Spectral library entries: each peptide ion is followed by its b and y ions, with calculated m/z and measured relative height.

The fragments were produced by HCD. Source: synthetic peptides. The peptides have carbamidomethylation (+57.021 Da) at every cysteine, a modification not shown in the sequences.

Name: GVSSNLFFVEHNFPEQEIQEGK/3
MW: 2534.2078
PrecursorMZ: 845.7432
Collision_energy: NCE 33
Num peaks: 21
147.113 48 y1
157.097 61 b2
204.134 39 y2
244.129 15 b3
333.177 26 y3
461.235 40 y4
529.262 14 y9++
574.320 30 y5
703.362 17 y6
728.347 35 y12++
792.868 17 y13++
831.421 29 y7
915.936 26 y15++
960.463 27 y8
989.471 48 y16++
1057.516 100 y9
1103.034 24 y18++
1190.066 33 y20++
1204.584 39 y10
1318.627 54 y11
1455.686 21 y12

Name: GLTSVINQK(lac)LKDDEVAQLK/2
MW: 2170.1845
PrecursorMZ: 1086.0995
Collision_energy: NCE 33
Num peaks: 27
147.113 100 y1
171.113 46 b2
260.197 60 y2
272.160 44 b3
359.193 18 b4
388.255 25 y3
458.261 55 b5
459.293 70 y4
558.361 40 y5
571.345 27 b6
685.388 46 b7
687.404 38 y6
743.909 18 y12++
800.931 41 y13++
802.430 28 y7
857.473 50 y14++
907.007 16 y15++
917.457 69 y8
950.523 23 y16++
1001.047 20 y17++
1013.563 20 b9
1045.552 84 y9
1158.636 89 y10
1358.753 73 y11
1600.854 90 y13
1613.838 40 b14
1713.938 69 y14

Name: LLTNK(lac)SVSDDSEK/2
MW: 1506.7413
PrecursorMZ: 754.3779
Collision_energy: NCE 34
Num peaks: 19
147.113 9 y1
227.175 39 b2
276.155 4 y2
328.223 11 b3
363.187 22 y3
442.266 4 b4
478.214 24 y4
533.749 6 y9++
590.770 6 y10++
593.241 16 y5
641.294 4 y11++
642.382 7 b5
680.273 71 y6
779.342 38 y7
866.374 100 y8
1066.490 43 y9
1180.533 23 y10
1281.580 54 y11
1394.665 5 y12

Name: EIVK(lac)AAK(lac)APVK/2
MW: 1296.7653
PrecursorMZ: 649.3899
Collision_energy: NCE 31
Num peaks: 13
147.113 43 y1
243.134 94 b2
342.202 20 b3
343.234 78 y3
414.271 49 y4
478.792 52 y8++
528.327 15 y9++
542.318 24 b4
614.387 35 y5
685.424 76 y6
756.461 100 y7
956.578 61 y8
1055.646 40 y9

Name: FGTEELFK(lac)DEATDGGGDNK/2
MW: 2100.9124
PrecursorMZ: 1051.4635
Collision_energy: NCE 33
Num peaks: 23
147.113 9 y1
205.097 20 b2
261.156 39 y2
306.145 20 b3
376.183 11 y3
433.204 19 y4
435.187 13 b4
490.226 18 y5
547.247 100 y6
564.230 14 b5
662.274 46 y7
677.314 15 b6
763.322 54 y8
824.383 5 b7
834.359 43 y9
834.373 43 y15++
835.365 9 b15++
963.401 40 y10
1078.428 82 y11
1278.544 71 y12
1425.613 66 y13
1538.697 21 y14
1667.740 10 y15

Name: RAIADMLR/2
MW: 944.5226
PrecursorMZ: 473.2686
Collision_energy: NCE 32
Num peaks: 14
175.119 77 y1
264.150 5 b5++
288.203 5 y2
303.157 4 y5++
341.230 4 b3
412.267 7 b4
419.243 79 y3
527.294 100 b5
534.270 1 y4
605.308 7 y5
658.334 37 b6
718.392 20 y6
771.418 22 b7
789.429 22 y7

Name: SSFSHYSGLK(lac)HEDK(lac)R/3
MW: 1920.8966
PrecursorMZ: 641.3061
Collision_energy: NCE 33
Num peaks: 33
175.071 10 b2
175.119 22 y1
322.140 4 b3
375.235 100 y2
378.685 39 y5++
409.172 3 b4
427.177 1 b8++
478.743 18 y6++
490.262 19 y3
535.285 2 y7++
546.231 11 b5
563.796 9 y8++
607.312 28 y9++
619.305 47 y4
652.307 4 b11++
688.844 46 y10++
709.294 9 b6
716.828 3 b12++
756.363 78 y5
757.373 49 y11++
774.342 10 b13++
796.326 4 b7
800.889 28 y12++
853.348 14 b8
874.424 12 y13++
917.940 3 y14++
956.480 20 y6
966.432 19 b9
1069.564 2 y7
1126.585 9 y8
1166.548 13 b10
1213.617 27 y9
1376.680 16 y10

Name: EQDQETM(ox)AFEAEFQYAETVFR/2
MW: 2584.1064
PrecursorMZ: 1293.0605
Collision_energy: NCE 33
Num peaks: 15
175.119 33 y1
258.108 34 b2
322.187 22 y2
373.135 31 b3
522.303 52 y4
651.346 33 y5
722.383 78 y6
885.446 66 y7
1013.505 58 y8
1160.573 75 y9
1289.616 59 y10
1360.653 100 y11
1489.696 58 y12
1636.764 84 y13
1707.801 38 y14